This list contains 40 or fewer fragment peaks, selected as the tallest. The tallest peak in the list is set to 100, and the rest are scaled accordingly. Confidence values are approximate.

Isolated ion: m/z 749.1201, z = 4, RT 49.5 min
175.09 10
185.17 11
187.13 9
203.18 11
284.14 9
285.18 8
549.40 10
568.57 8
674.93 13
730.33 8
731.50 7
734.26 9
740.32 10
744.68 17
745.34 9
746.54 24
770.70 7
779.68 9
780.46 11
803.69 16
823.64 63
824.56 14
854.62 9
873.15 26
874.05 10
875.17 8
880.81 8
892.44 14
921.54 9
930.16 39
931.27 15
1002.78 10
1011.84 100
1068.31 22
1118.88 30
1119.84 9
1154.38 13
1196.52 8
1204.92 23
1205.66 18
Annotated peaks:
  549.40 y5
  823.64 y15++
  873.15 y16++
  930.16 y17++
  1011.84 y18++
  1068.31 y19++
  1118.88 y20++
  1154.38 y21++
  1204.92 y22++
  803.69 y22+++
  203.18 b2
  1196.52 y22-NH3++
  185.17 b2-H2O
  284.14 b3-H2O
  175.09 y1 or a2
  674.93 y18+++ or b13++
  740.32 b8-H2O or y20-H2O+++
Matches: {"TTVNGLTATIYNVSAGDHTYEVHSLSSR": "fairly confident"}
Mods: none
Theoretical neutral mass: 2992.4526 Da
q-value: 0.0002
Taxon: Ruminiclostridium cellulolyticum
Precursor neutral mass: 2992.451 Da
Residues the ladder does not order: V3-L6, S14-H23, S24-R28

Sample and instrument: Conditions of this sample: organism: Ruminiclostridium cellulolyticum + Desulfovibrio vulgaris + Methanospirillum hungatei + Methanosaeta concilii; strain: H10 + Hildenborough + JF-1 + GP6; material: cells (quad-culture cell pellet); medium: modified VM medium with 10 g/L cellulose. Proteolytic enzyme: trypsin. Spectra were acquired by HCD fragmentation; the instrument was LTQ Orbitrap Elite. Fragment masses are of low resolution, good to about 0.5 m/z.